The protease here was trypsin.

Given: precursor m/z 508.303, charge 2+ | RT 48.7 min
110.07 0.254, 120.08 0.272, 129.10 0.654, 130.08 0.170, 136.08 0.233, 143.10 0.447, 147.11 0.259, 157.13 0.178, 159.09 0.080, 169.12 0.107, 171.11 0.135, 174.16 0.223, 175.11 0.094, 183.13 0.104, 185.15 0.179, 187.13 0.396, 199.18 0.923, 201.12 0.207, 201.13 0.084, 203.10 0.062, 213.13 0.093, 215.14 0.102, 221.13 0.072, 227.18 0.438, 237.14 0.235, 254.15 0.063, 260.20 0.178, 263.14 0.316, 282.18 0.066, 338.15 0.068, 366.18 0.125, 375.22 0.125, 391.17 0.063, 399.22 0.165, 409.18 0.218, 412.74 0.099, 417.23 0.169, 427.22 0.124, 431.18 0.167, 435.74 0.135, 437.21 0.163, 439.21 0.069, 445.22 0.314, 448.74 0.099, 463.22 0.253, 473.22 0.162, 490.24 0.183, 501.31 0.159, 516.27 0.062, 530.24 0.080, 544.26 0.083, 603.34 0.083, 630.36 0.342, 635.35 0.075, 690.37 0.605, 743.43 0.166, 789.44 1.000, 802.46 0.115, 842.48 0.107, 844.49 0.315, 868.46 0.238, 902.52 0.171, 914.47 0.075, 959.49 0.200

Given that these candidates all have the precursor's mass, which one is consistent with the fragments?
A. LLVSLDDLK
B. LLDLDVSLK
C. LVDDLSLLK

The answer is LLVSLDDLK, option A. Ion types: b and y; matched: 8 for A, 5 for B and 3 for C.

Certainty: 99%
Assigned peaks:
ion	m/z
y1	147.11
y2	260.20
y3	375.22
y5	603.34
y6	690.37
y7	789.44
y8	902.52
b2	227.18
y1-H2O	129.10
a2	199.18
internal SLDD	431.18